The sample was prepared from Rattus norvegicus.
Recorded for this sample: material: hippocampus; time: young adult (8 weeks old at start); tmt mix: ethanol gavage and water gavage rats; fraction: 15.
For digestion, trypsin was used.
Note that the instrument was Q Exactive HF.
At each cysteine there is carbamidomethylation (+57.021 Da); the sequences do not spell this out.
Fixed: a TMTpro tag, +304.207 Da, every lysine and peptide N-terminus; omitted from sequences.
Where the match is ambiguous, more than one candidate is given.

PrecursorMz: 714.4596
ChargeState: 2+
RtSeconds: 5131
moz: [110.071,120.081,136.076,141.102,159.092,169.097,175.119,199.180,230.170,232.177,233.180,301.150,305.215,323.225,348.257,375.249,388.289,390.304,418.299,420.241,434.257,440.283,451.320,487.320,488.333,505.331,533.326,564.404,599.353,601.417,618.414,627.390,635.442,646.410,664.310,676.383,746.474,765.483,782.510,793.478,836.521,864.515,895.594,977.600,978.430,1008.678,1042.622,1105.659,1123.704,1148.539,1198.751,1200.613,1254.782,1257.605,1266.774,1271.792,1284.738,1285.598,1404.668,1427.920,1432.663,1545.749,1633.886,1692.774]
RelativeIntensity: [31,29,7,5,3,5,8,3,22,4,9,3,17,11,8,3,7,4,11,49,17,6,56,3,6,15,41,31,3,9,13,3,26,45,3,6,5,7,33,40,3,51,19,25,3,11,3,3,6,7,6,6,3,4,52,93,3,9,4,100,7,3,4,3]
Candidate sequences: {"DIIFAIK": "90%", "DLIFALK": "10%"}
The I/L forms fit the peaks equally well.
Modified residues: only the fixed ones; Formula: C56[13C]14H116N10[15N]4O16; Calculated mass: 1426.9045 Da; Mass error: +0.1 ppm; Bond coverage: 6 of 6; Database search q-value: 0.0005; Measured neutral mass: 1426.905 Da; Order not fixed by the main ion series: none
Explained peaks (top candidate): 451.32 is y1, 564.40 is y2, 635.44 is y3, 782.51 is y4, 895.59 is y5, 1008.68 is y6, 420.24 is b1, 533.33 is b2, 646.41 is b3, 793.48 is b4, 864.52 is b5, 977.60 is b6, 765.48 is y4-NH3, 505.33 is a2, 618.41 is a3, 836.52 is a5, 1427.92 is parent, 120.08 is Imm-F, 305.22 is intact tag